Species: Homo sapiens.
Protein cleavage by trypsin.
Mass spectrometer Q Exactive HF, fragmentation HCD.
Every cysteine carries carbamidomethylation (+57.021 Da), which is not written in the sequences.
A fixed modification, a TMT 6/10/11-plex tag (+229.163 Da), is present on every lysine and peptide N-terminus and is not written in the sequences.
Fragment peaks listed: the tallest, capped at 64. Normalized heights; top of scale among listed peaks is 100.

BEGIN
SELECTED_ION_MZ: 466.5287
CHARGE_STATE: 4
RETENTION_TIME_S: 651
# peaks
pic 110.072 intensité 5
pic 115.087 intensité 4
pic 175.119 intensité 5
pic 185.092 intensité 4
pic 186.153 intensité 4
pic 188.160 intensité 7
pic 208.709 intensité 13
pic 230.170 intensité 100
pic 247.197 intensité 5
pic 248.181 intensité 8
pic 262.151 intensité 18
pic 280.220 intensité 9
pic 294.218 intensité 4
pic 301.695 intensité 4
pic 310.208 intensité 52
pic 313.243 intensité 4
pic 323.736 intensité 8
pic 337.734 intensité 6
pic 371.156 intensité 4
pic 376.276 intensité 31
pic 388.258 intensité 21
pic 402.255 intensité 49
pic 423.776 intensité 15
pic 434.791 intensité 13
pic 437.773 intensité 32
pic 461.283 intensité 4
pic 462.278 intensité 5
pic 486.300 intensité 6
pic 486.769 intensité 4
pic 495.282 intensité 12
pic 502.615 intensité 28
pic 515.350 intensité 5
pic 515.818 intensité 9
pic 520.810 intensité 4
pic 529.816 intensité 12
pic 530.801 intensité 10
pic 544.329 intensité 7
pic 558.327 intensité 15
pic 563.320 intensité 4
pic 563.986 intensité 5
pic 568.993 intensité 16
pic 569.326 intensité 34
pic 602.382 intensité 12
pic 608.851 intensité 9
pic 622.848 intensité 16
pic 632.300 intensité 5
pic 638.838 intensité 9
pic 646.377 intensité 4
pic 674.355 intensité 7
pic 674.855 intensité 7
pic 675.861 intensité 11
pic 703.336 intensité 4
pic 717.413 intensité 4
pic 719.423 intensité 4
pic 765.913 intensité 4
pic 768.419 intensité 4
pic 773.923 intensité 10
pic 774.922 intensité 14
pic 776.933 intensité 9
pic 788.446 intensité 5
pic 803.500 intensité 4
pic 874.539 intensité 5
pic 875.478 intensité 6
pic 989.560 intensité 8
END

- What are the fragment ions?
  185.092 is int PS | 230.170 is intact tag | 294.218 is b1^2+ | 301.695 is y3-NH3^2+ | 310.208 is y3^2+ | 337.734 is b2^2+ | 371.156 is int PSGE | 376.276 is y1 | 402.255 is b3^2+ | 437.773 is b4^2+ | 486.300 is b5^2+ | 486.769 is y7-NH3^2+ | 495.282 is y7^2+ | 515.350 is y2-NH3 | 520.810 is b6-H2O^2+ | 529.816 is b6^2+ | 530.801 is y8^2+ | 558.327 is b7^2+ | 602.382 is y3-NH3 | 622.848 is b8^2+ | 638.838 is y10^2+ | 788.446 is y5-NH3 | 803.500 is b3 | 874.539 is b4 | 875.478 is y6-NH3 | 989.560 is y7

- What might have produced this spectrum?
  1) KSEAPSGESRK - 99%

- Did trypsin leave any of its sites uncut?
  The missed-cleavage count is 2, with no cut after K1 and R10.

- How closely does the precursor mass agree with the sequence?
  Error +1.4 ppm vs. calculated m/z 466.5280.

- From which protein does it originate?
  Eukaryotic translation initiation factor 3 subunit C-like protein (EIF3CL, B5ME19), residues 200 to 210 (not unique: other genes encoding it, 1).

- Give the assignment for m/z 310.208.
  Identity of m/z 310.208: y3^2+ - the last 3 residues (SRK), charge 2+.